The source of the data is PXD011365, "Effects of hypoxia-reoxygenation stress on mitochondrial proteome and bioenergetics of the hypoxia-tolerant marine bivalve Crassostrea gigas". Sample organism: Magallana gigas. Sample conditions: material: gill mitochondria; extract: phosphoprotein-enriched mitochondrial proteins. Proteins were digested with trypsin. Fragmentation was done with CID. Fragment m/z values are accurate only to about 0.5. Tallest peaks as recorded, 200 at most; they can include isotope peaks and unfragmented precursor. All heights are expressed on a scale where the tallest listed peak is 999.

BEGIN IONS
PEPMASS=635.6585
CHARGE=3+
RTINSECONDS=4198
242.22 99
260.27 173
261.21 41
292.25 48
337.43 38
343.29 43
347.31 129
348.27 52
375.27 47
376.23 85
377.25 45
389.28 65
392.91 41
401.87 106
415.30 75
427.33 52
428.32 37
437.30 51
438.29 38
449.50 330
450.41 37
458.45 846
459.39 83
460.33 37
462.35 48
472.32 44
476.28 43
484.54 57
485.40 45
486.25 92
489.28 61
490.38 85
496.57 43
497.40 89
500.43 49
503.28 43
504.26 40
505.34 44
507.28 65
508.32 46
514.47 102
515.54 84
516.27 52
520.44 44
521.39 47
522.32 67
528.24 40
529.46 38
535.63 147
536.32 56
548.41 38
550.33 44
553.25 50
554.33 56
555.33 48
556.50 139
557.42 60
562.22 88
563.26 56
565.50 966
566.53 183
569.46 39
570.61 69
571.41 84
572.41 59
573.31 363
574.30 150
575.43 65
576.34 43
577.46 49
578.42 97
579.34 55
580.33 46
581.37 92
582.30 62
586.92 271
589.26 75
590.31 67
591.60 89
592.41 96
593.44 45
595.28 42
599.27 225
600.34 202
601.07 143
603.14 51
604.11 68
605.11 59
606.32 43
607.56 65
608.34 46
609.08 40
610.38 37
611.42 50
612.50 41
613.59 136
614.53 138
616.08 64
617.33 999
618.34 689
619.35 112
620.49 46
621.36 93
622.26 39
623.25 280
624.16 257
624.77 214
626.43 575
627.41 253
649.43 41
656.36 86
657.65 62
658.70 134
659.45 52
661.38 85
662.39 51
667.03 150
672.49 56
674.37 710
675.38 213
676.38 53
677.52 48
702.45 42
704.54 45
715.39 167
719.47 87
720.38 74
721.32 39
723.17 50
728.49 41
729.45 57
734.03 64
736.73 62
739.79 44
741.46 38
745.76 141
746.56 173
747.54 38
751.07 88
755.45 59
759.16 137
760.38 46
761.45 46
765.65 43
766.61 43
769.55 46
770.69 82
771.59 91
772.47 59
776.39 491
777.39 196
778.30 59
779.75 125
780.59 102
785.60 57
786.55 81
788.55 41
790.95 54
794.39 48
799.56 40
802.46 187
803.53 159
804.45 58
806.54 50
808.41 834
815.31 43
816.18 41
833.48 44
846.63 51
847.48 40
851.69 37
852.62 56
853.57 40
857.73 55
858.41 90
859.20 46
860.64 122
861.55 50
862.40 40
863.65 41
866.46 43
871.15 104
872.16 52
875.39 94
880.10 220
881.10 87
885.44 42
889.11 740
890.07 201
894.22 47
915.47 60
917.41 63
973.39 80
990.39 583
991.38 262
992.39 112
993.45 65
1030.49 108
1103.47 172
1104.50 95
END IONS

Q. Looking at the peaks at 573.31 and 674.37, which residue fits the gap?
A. Observed 101.06, residue mass 101.05, matched to threonine (T).

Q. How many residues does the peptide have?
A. Residue count: 17.

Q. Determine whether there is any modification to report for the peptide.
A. No modification to report.

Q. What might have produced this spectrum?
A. KGNDFVDVDLKTPEAEK
Match probability: 0.99

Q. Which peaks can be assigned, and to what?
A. y3 347.31; y4 476.28; y5 573.31; y6 674.37; y7 802.46; y7^2+ 401.87; y8^2+ 458.45; y9 1030.49; y10^2+ 565.50; y15^2+ 860.64; y16^2+ 889.11; b4 415.30; b5 562.22; b6 661.38; b7 776.39; b8 875.39; b9 990.39; b10 1103.47; b12^2+ 667.03; b13^2+ 715.39; y6-H2O 656.36; b16^2+ or y16-H2O^2+ 880.10; y5 13C 574.30; y6 13C 675.38; b7 13C 777.39; b9 13C 991.38; b10 13C 1104.50